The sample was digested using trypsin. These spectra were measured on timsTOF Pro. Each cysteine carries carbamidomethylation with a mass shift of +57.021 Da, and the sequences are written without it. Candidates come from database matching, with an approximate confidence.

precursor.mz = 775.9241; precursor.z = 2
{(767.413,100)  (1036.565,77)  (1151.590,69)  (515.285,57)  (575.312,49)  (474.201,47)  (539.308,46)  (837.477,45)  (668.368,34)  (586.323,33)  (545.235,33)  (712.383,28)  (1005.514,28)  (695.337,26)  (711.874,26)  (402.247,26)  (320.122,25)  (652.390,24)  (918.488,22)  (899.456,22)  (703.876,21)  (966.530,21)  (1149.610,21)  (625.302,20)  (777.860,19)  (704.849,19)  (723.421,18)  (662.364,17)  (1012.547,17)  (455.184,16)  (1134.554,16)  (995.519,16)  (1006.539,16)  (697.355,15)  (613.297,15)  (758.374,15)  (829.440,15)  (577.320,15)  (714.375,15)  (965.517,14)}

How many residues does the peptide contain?
Peptide length = 14 residues.

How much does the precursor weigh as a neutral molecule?
From (m/z − 1.00728) × 2 we get 1549.834 Da.

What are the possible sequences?
KSALDAQNALHNLR
Est. probability: 99%

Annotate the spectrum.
[(402.247, "y3"), (515.285, "b5"), (539.308, "y4"), (575.312, "b11(2+)"), (586.323, "b6"), (652.390, "y5"), (668.368, "y12(2+)"), (697.355, "b7-17"), (711.874, "y13(2+)"), (714.375, "b7"), (723.421, "y6"), (767.413, "p-17(2+)"), (837.477, "y7"), (899.456, "b9"), (965.517, "y8"), (995.519, "b10-17"), (1012.547, "b10"), (1036.565, "y9"), (1134.554, "y10-17"), (1149.610, "b11"), (1151.590, "y10")]

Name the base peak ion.
The peak at m/z 767.413 comes from p-17(2+), that is, the whole peptide after loss of ammonia.